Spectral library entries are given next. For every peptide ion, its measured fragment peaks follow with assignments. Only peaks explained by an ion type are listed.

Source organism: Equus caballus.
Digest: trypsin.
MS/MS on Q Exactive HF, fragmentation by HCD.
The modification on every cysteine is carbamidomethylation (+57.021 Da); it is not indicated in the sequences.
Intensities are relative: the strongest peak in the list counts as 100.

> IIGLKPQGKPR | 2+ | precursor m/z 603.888
101.071	12	Q immonium
158.092	8	y1-NH3
175.119	21	y1
199.180	32	a2
227.176	9	b2
272.170	6	y2
284.197	37	b3
341.703	7	y6++
405.753	11	y7++
490.803	16	y9++
547.348	17	y10++
682.399	100	y6
810.501	17	y7
980.602	43	y9
Match confidence: almost certain

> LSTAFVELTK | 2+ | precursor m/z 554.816
120.081	100	F immonium
129.102	65	y1-H2O
130.086	20	y1-NH3
147.113	35	y1
173.128	45	a2
183.112	16	b2-H2O
201.123	42	b2
248.161	27	y2
284.161	23	b3-H2O
320.160	14	internal TAF
361.244	34	y3
376.187	21	internal FVE
445.753	15	y8-H2O++
447.223	11	internal AFVE
490.288	39	y4
589.355	44	y5
719.403	12	y6-NH3
736.423	75	y6
807.460	40	y7
908.507	41	y8
995.537	31	y9
Match confidence: almost certain

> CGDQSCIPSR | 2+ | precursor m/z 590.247
133.043	20	a1
175.120	17	y1
185.092	7	internal PS
190.064	9	a2
218.059	21	b2
262.152	5	y2
333.086	35	b3
341.193	5	y3-H2O
342.177	12	y3-NH3
359.204	100	y3
461.147	5	b4
472.288	16	y4
531.151	5	b5-NH3
581.244	7	parent-H2O++
632.318	33	y5
719.350	63	y6
830.382	18	y7-NH3
847.409	26	y7
962.433	23	y8
1019.453	18	y9
Match confidence: almost certain

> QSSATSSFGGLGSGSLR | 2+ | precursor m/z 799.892
101.071	11	a1
120.081	6	F immonium
159.076	6	internal SA
173.092	4	internal AT
175.119	22	y1
188.103	14	a2
198.087	17	b2-H2O
199.072	6	b2-NH3
216.098	27	b2
285.119	13	b3-H2O
286.102	11	b3-NH3
288.202	4	y2
303.131	10	b3
356.156	16	b4-H2O
357.140	17	b4-NH3
432.257	11	y4
457.205	9	b5-H2O
458.189	30	b5-NH3
519.290	9	y5
559.285	4	y6-NH3
576.310	47	y6
689.396	12	y7
746.417	29	y8
786.410	5	y9-NH3
790.886	65	parent-H2O++
803.437	100	y9
950.505	58	y10
1037.537	68	y11
1106.549	6	y12-H2O
1124.569	82	y12
1225.617	55	y13
1296.654	21	y14
1383.687	32	y15
1470.717	7	y16
Match confidence: almost certain

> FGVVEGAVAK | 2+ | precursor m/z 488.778
102.055	7	E immonium
120.081	100	F immonium
129.102	50	y1-H2O
130.087	12	y1-NH3
147.113	22	y1
177.103	16	a2
200.139	7	y2-H2O
201.123	8	y2-NH3
205.098	34	b2
218.150	15	y2
228.135	7	internal GAV
258.109	6	internal EGA
286.140	8	internal VEG
304.165	13	b3
317.218	10	y3
357.176	15	internal VEGA
556.308	6	y6-H2O
574.319	28	y6
673.389	38	y7
772.453	7	y8
829.478	21	y9
Match confidence: almost certain